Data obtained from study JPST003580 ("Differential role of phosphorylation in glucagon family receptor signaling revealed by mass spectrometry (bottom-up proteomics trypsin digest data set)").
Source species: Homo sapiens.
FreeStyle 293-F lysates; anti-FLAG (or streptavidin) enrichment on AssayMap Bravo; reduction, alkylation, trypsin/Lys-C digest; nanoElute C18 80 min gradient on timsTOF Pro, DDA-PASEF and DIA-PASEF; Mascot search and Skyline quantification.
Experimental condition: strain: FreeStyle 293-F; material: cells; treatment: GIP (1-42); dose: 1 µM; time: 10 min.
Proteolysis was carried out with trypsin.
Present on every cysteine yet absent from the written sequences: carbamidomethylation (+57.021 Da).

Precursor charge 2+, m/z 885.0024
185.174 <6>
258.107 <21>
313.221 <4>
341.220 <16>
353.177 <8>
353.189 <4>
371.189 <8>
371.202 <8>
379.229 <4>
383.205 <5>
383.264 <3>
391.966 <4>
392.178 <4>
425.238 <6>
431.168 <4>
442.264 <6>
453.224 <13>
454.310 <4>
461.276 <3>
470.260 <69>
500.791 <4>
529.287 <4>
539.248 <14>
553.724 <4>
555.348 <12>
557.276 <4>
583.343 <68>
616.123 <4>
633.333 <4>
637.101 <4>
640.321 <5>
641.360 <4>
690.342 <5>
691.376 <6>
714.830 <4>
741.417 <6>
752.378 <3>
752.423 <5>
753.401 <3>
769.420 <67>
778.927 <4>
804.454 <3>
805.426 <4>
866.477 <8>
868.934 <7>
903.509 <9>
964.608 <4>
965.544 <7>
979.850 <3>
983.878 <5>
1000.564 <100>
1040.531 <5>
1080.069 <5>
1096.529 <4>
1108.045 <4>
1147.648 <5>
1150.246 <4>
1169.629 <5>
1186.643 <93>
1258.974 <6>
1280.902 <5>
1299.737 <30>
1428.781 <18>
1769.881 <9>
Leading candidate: VIQEIWPVLSETLNK (99%)
Explained intensity: 73%; Backbone bonds with an ion: 8 of 14; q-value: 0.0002; Protein: Transportin-3 (TNPO3, Q9Y5L0); Taxon: Homo sapiens; Measured neutral mass: 1767.990 Da; Order taken from the database: V1-I2, S10-K15
Fragment matches:
258.107,internal-QE
313.221,a3
341.220,b3
383.205,internal-WPV
442.264,a4
470.260,b4
500.791,y9^2+
555.348,a5
583.343,b5
641.360,y11-18^2+
691.376,y6
769.420,b6
778.927,y13^2+
804.454,y7
866.477,b7
903.509,y8
965.544,b8
1000.564,y9
1147.648,b10-18
1169.629,y10-17
1186.643,y10
1299.737,y11
1428.781,y12